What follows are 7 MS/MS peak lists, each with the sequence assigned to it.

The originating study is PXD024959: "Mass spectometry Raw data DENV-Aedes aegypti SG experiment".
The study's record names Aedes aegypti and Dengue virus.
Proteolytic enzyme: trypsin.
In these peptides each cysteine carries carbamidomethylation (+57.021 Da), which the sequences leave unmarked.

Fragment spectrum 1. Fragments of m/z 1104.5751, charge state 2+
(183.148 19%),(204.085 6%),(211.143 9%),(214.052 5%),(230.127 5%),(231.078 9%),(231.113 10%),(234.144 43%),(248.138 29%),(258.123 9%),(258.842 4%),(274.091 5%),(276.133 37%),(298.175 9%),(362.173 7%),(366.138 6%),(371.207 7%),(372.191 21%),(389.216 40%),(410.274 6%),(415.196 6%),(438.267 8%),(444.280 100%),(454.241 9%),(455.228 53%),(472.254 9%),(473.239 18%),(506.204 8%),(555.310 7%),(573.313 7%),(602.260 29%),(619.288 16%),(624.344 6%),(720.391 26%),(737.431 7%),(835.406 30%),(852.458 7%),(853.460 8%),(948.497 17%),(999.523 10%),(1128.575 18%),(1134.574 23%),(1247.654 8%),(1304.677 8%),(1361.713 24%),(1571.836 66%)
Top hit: QFLTM(+15.99)PLGGIWLDFEPISK [secure]
Peak identities:
(183.148 19%) = internal PL-CO,(204.085 6%) = ?,(211.143 9%) = internal PL,(214.052 5%) = ?,(230.127 5%) = ?,(231.078 9%) = ?,(231.113 10%) = ?,(234.144 43%) = y2,(248.138 29%) = a2,(258.123 9%) = b2-H2O,(258.842 4%) = ?,(274.091 5%) = ?,(276.133 37%) = b2,(298.175 9%) = internal PIS,(362.173 7%) = internal LTM(+15.99),(366.138 6%) = ?,(371.207 7%) = b3-H2O,(372.191 21%) = b3-NH3,(389.216 40%) = b3,(410.274 6%) = ?,(415.196 6%) = internal WLD,(438.267 8%) = internal PLGGI,(444.280 100%) = y4,(454.241 9%) = ?,(455.228 53%) = ?,(472.254 9%) = b4-H2O,(473.239 18%) = b4-NH3,(506.204 8%) = ?,(555.310 7%) = y5-H2O,(573.313 7%) = y5,(602.260 29%) = ?,(619.288 16%) = b5-H2O,(624.344 6%) = y10++,(720.391 26%) = y6,(737.431 7%) = ?,(835.406 30%) = y7,(852.458 7%) = ?,(853.460 8%) = ?,(948.497 17%) = y8,(999.523 10%) = ?,(1128.575 18%) = ?,(1134.574 23%) = y9,(1247.654 8%) = y10,(1304.677 8%) = y11,(1361.713 24%) = y12,(1571.836 66%) = y14

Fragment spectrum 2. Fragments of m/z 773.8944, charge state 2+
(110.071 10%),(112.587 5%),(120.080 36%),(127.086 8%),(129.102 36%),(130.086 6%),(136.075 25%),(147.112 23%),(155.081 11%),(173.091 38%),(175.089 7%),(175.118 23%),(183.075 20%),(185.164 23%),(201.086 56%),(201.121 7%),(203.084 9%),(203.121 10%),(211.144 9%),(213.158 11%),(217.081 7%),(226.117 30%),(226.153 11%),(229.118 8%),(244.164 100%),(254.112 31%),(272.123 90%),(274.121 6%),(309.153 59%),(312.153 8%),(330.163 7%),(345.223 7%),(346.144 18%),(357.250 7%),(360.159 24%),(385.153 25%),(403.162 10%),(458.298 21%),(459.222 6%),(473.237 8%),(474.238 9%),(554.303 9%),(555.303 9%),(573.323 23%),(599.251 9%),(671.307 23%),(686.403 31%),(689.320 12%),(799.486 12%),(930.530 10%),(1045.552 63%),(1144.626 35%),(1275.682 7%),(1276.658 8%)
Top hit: EAAMVDMLLDTLPK [secure]
Peak identities:
(110.071 10%) = ?,(112.587 5%) = ?,(120.080 36%) = ?,(127.086 8%) = ?,(129.102 36%) = y1-H2O,(130.086 6%) = y1-NH3,(136.075 25%) = ?,(147.112 23%) = y1,(155.081 11%) = ?,(173.091 38%) = a2,(175.089 7%) = internal AM-CO,(175.118 23%) = ?,(183.075 20%) = b2-H2O,(185.164 23%) = ?,(201.086 56%) = b2,(201.121 7%) = internal LD-CO,(203.084 9%) = internal AM,(203.121 10%) = ?,(211.144 9%) = internal LP,(213.158 11%) = ?,(217.081 7%) = internal DT,(226.117 30%) = ?,(226.153 11%) = y2-H2O,(229.118 8%) = internal LD,(244.164 100%) = y2,(254.112 31%) = b3-H2O,(272.123 90%) = b3,(274.121 6%) = internal AAM,(309.153 59%) = ?,(312.153 8%) = internal LDT-H2O,(330.163 7%) = internal LDT,(345.223 7%) = ?,(346.144 18%) = internal MVD,(357.250 7%) = y3,(360.159 24%) = internal DML,(385.153 25%) = b4-H2O,(403.162 10%) = b4,(458.298 21%) = y4,(459.222 6%) = ?,(473.237 8%) = ?,(474.238 9%) = ?,(554.303 9%) = ?,(555.303 9%) = y5-H2O,(573.323 23%) = y5,(599.251 9%) = b6-H2O,(671.307 23%) = ?,(686.403 31%) = y6,(689.320 12%) = ?,(799.486 12%) = y7,(930.530 10%) = y8,(1045.552 63%) = y9,(1144.626 35%) = y10,(1275.682 7%) = y11,(1276.658 8%) = ?

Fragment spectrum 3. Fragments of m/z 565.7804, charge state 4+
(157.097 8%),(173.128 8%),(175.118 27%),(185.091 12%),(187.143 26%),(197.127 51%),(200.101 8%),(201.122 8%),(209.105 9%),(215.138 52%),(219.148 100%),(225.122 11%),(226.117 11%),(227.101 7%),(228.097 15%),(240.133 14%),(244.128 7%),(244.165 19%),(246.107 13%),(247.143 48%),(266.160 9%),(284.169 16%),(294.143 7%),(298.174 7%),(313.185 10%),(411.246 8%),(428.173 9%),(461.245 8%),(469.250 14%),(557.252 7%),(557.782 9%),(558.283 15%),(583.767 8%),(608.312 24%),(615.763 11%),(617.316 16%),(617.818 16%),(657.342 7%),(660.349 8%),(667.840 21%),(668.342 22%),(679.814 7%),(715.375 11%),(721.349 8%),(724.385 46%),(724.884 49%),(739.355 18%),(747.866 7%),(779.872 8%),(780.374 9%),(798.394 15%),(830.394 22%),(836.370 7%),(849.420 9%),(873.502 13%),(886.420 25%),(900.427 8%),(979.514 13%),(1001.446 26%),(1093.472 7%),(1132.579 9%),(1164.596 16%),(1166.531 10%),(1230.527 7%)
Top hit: ELSGTLTSIKHEQDYM(+15.99)HVR [secure]
Peak identities:
(157.097 8%) = ?,(173.128 8%) = ?,(175.118 27%) = y1,(185.091 12%) = ?,(187.143 26%) = ?,(197.127 51%) = ?,(200.101 8%) = ?,(201.122 8%) = ?,(209.105 9%) = ?,(215.138 52%) = a2,(219.148 100%) = ?,(225.122 11%) = b2-H2O,(226.117 11%) = ?,(227.101 7%) = ?,(228.097 15%) = ?,(240.133 14%) = ?,(244.128 7%) = ?,(244.165 19%) = ?,(246.107 13%) = ?,(247.143 48%) = ?,(266.160 9%) = ?,(284.169 16%) = ?,(294.143 7%) = ?,(298.174 7%) = ?,(313.185 10%) = ?,(411.246 8%) = y3,(428.173 9%) = ?,(461.245 8%) = ?,(469.250 14%) = ?,(557.252 7%) = ?,(557.782 9%) = ?,(558.283 15%) = y4,(583.767 8%) = y9-CH4SO++,(608.312 24%) = ?,(615.763 11%) = y9++,(617.316 16%) = ?,(617.818 16%) = ?,(657.342 7%) = y5-CH4SO,(660.349 8%) = ?,(667.840 21%) = ?,(668.342 22%) = ?,(679.814 7%) = y10++,(715.375 11%) = ?,(721.349 8%) = y5,(724.385 46%) = ?,(724.884 49%) = ?,(739.355 18%) = ?,(747.866 7%) = ?,(779.872 8%) = y12++,(780.374 9%) = y12++ isotope,(798.394 15%) = y13-CH4SO++,(830.394 22%) = y13++,(836.370 7%) = y6,(849.420 9%) = ?,(873.502 13%) = ?,(886.420 25%) = ?,(900.427 8%) = y7-CH4SO,(979.514 13%) = ?,(1001.446 26%) = ?,(1093.472 7%) = y8,(1132.579 9%) = ?,(1164.596 16%) = ?,(1166.531 10%) = y9-CH4SO,(1230.527 7%) = y9

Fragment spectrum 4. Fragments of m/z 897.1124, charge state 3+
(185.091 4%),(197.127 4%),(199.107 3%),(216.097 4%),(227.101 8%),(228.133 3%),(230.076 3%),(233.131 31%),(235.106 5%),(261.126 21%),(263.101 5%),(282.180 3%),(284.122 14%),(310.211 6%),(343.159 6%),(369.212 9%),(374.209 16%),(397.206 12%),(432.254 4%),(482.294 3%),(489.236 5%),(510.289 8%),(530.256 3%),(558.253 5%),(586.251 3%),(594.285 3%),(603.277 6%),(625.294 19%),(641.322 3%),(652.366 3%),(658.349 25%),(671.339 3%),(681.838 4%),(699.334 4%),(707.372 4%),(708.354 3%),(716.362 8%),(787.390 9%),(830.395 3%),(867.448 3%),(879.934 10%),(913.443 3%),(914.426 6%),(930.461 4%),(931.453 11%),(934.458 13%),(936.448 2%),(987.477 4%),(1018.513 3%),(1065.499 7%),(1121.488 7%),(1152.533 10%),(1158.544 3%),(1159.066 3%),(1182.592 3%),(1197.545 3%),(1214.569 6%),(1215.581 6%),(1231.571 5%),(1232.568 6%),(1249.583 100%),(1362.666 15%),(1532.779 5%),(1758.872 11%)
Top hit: M(+15.99)LLDNINTPEGIIPSMFEPEREK [secure]
Peak identities:
(185.091 4%) = internal PS,(197.127 4%) = b2-CH4SO,(199.107 3%) = internal TP,(216.097 4%) = internal NT,(227.101 8%) = internal PE,(228.133 3%) = internal NI,(230.076 3%) = internal DN,(233.131 31%) = a2,(235.106 5%) = ?,(261.126 21%) = b2,(263.101 5%) = ?,(282.180 3%) = ?,(284.122 14%) = internal PEG,(310.211 6%) = b3-CH4SO,(343.159 6%) = internal LDN,(369.212 9%) = ?,(374.209 16%) = b3,(397.206 12%) = internal PEGI,(432.254 4%) = y3,(482.294 3%) = ?,(489.236 5%) = b4,(510.289 8%) = internal PEGII,(530.256 3%) = ?,(558.253 5%) = ?,(586.251 3%) = b5-NH3,(594.285 3%) = ?,(603.277 6%) = b5,(625.294 19%) = y10++,(641.322 3%) = y5-NH3,(652.366 3%) = b6-CH4SO,(658.349 25%) = y5,(671.339 3%) = ?,(681.838 4%) = y11++,(699.334 4%) = b6-NH3,(707.372 4%) = ?,(708.354 3%) = ?,(716.362 8%) = b6,(787.390 9%) = y6,(830.395 3%) = ?,(867.448 3%) = b8-CH4SO,(879.934 10%) = y15++,(913.443 3%) = b8-H2O,(914.426 6%) = b8-NH3,(930.461 4%) = y16++,(931.453 11%) = b8,(934.458 13%) = y7,(936.448 2%) = ?,(987.477 4%) = y17++,(1018.513 3%) = ?,(1065.499 7%) = y8,(1121.488 7%) = ?,(1152.533 10%) = y9,(1158.544 3%) = ?,(1159.066 3%) = ?,(1182.592 3%) = ?,(1197.545 3%) = b11-NH3,(1214.569 6%) = b11,(1215.581 6%) = b11 isotope,(1231.571 5%) = y10-H2O,(1232.568 6%) = y10-NH3,(1249.583 100%) = y10,(1362.666 15%) = y11,(1532.779 5%) = y13,(1758.872 11%) = y15

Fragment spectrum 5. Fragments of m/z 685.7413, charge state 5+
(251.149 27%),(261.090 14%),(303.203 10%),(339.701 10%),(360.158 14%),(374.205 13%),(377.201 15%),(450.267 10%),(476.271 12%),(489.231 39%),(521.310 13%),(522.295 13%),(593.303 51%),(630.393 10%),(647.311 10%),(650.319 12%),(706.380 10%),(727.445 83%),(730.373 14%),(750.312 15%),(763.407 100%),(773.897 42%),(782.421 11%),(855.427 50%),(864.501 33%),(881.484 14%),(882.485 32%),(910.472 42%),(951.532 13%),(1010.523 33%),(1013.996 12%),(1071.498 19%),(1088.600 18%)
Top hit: LHIDNLGFPIYDWMYSAWNHSHPTLLQR [secure]
Peak identities:
(251.149 27%) = b2,(261.090 14%) = ?,(303.203 10%) = ?,(339.701 10%) = ?,(360.158 14%) = ?,(374.205 13%) = internal PIY,(377.201 15%) = ?,(450.267 10%) = ?,(476.271 12%) = y8++,(489.231 39%) = internal PIYD,(521.310 13%) = ?,(522.295 13%) = ?,(593.303 51%) = b5,(630.393 10%) = y5,(647.311 10%) = ?,(650.319 12%) = ?,(706.380 10%) = b6,(727.445 83%) = y6,(730.373 14%) = y12++,(750.312 15%) = ?,(763.407 100%) = b7,(773.897 42%) = y13++,(782.421 11%) = ?,(855.427 50%) = y14++,(864.501 33%) = y7,(881.484 14%) = ?,(882.485 32%) = a8,(910.472 42%) = b8,(951.532 13%) = y8,(1010.523 33%) = ?,(1013.996 12%) = y16++,(1071.498 19%) = y17++,(1088.600 18%) = y9

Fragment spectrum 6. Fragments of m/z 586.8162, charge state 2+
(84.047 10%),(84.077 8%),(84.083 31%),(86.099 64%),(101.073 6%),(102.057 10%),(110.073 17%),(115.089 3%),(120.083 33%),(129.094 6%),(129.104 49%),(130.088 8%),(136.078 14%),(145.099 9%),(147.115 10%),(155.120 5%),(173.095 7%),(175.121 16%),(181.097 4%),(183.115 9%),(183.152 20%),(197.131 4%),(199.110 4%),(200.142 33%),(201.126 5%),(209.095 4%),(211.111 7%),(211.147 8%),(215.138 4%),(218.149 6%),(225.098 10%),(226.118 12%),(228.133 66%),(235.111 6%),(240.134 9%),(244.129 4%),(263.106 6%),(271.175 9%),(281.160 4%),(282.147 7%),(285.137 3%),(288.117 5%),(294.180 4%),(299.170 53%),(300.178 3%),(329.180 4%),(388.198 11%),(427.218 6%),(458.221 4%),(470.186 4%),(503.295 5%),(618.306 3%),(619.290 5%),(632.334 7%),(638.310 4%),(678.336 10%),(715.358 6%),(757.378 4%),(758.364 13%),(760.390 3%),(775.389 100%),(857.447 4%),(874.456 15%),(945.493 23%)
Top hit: NLAVPPMFQR [secure]
Peak identities:
(84.047 10%) = ?,(84.077 8%) = ?,(84.083 31%) = ?,(86.099 64%) = ?,(101.073 6%) = ?,(102.057 10%) = ?,(110.073 17%) = ?,(115.089 3%) = ?,(120.083 33%) = ?,(129.094 6%) = ?,(129.104 49%) = ?,(130.088 8%) = ?,(136.078 14%) = ?,(145.099 9%) = ?,(147.115 10%) = ?,(155.120 5%) = ?,(173.095 7%) = ?,(175.121 16%) = ?,(181.097 4%) = ?,(183.115 9%) = ?,(183.152 20%) = ?,(197.131 4%) = ?,(199.110 4%) = ?,(200.142 33%) = ?,(201.126 5%) = ?,(209.095 4%) = ?,(211.111 7%) = ?,(211.147 8%) = ?,(215.138 4%) = ?,(218.149 6%) = ?,(225.098 10%) = ?,(226.118 12%) = ?,(228.133 66%) = b2,(235.111 6%) = ?,(240.134 9%) = ?,(244.129 4%) = ?,(263.106 6%) = ?,(271.175 9%) = a3,(281.160 4%) = b3-H2O,(282.147 7%) = b3-NH3,(285.137 3%) = ?,(288.117 5%) = ?,(294.180 4%) = internal VPP,(299.170 53%) = b3,(300.178 3%) = ?,(329.180 4%) = ?,(388.198 11%) = y6++,(427.218 6%) = ?,(458.221 4%) = ?,(470.186 4%) = ?,(503.295 5%) = ?,(618.306 3%) = ?,(619.290 5%) = ?,(632.334 7%) = ?,(638.310 4%) = ?,(678.336 10%) = y5,(715.358 6%) = ?,(757.378 4%) = ?,(758.364 13%) = y6-NH3,(760.390 3%) = ?,(775.389 100%) = y6,(857.447 4%) = ?,(874.456 15%) = y7,(945.493 23%) = y8

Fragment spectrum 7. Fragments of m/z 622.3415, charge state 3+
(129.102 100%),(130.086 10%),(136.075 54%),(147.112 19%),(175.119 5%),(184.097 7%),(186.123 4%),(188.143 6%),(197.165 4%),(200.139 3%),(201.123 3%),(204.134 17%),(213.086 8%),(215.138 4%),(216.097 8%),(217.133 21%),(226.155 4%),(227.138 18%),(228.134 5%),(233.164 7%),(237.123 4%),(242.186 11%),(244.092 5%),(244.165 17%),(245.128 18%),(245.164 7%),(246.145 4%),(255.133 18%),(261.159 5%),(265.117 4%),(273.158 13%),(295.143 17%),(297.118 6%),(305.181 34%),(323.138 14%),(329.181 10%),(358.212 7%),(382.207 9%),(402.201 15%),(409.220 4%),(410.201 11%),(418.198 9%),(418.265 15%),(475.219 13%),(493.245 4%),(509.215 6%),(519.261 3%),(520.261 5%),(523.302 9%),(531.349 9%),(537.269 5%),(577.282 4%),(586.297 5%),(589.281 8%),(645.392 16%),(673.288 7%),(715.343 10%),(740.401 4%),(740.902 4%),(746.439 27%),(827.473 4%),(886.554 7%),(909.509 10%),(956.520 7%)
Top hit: LKPFLGGNEYTNLITGK [secure]
Peak identities:
(129.102 100%) = y1-H2O,(130.086 10%) = y1-NH3,(136.075 54%) = immonium Y,(147.112 19%) = y1,(175.119 5%) = ?,(184.097 7%) = ?,(186.123 4%) = y2-H2O,(188.143 6%) = ?,(197.165 4%) = ?,(200.139 3%) = ?,(201.123 3%) = y4-NH3++,(204.134 17%) = y2,(213.086 8%) = ?,(215.138 4%) = ?,(216.097 8%) = ?,(217.133 21%) = ?,(226.155 4%) = ?,(227.138 18%) = ?,(228.134 5%) = internal LGG,(233.164 7%) = ?,(237.123 4%) = ?,(242.186 11%) = b2,(244.092 5%) = ?,(244.165 17%) = ?,(245.128 18%) = ?,(245.164 7%) = ?,(246.145 4%) = ?,(255.133 18%) = ?,(261.159 5%) = ?,(265.117 4%) = ?,(273.158 13%) = ?,(295.143 17%) = ?,(297.118 6%) = ?,(305.181 34%) = y3,(323.138 14%) = ?,(329.181 10%) = internal TNL,(358.212 7%) = internal PFL,(382.207 9%) = ?,(402.201 15%) = ?,(409.220 4%) = ?,(410.201 11%) = ?,(418.198 9%) = ?,(418.265 15%) = y4,(475.219 13%) = ?,(493.245 4%) = ?,(509.215 6%) = ?,(519.261 3%) = ?,(520.261 5%) = ?,(523.302 9%) = ?,(531.349 9%) = y5,(537.269 5%) = ?,(577.282 4%) = ?,(586.297 5%) = internal PFLGGN,(589.281 8%) = ?,(645.392 16%) = y6,(673.288 7%) = ?,(715.343 10%) = ?,(740.401 4%) = ?,(740.902 4%) = ?,(746.439 27%) = y7,(827.473 4%) = b8,(886.554 7%) = ?,(909.509 10%) = y8,(956.520 7%) = b9